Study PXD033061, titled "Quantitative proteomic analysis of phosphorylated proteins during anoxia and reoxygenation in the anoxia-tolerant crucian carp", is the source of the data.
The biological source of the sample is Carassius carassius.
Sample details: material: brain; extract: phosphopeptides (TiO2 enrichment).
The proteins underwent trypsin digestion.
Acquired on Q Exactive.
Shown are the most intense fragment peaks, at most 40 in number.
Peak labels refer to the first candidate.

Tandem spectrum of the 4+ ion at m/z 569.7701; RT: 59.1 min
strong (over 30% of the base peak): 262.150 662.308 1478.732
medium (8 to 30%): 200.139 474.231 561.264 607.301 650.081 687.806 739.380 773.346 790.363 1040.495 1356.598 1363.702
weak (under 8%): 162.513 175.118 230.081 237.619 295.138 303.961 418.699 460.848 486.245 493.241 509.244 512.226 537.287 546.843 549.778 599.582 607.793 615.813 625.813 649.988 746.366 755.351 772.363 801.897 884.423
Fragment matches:
662.308 → y6
262.150 → y2
561.264 → y5
474.231 → y4
790.363 → y7
773.346 → y7-17
687.806 → y12-18^2
607.301 → b10^2
1356.598 → b11-17
549.778 → b9^2
175.118 → y1
884.423 → b7
237.619 → y4^2
772.363 → y7-18
493.241 → b8^2
509.244 → b4
Best candidate: NKEHFVETLDC[Carbamidomethyl]LQTSPDSR
Reliability: near certain
Modifications: carbamidomethylation on C11 | Calculated monoisotopic mass: 2275.0539 Da | Explained intensity: 44% | Backbone bonds with an ion: 11 of 18 | From protein: arylamine N-acetyltransferase (LOC113061297, A0A6P6LRJ1) | Stretches of unproven order: N1-H4, F5-E7, C11-L12, P16-D17